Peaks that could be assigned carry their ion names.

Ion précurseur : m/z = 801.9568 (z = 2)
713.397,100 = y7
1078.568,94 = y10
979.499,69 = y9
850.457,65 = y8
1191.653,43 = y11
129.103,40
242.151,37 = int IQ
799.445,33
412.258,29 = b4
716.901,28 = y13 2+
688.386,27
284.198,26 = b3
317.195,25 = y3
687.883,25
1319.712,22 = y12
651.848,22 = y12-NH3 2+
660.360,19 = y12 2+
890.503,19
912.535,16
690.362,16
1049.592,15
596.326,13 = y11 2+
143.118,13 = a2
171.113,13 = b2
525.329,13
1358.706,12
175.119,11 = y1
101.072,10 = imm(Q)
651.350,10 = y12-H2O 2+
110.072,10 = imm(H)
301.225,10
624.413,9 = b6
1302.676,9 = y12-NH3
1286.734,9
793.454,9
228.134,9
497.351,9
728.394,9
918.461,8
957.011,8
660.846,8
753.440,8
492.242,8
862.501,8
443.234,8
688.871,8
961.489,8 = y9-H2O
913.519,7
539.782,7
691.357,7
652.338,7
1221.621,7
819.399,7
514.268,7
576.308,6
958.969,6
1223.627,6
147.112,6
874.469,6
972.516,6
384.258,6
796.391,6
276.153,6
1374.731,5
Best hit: GIIQIVEHPALDAAR
Match confidence: 99%
Modifications: none | Calculated mass: 1601.8889 Da | Error: +6.3 ppm | Bonds covered: 9 of 14 | Observed mass: 1601.899 Da | Specificity: one end was not made by the enzyme | Order not shown by the fragments: G1-I2, P9-D12

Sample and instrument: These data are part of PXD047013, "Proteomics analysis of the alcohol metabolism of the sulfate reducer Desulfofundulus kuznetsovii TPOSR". Biological source: Desulfofundulus sp. TPOSR. Sample conditions: strain: TPOSR (DSM 110707); genome: GCF_011393055.1; material: cells; treatment: lactate (20 mM) as electron donor; time: mid-exponential phase. The digest was prepared with trypsin. How were the spectra acquired? On Orbitrap Exploris 480, using HCD.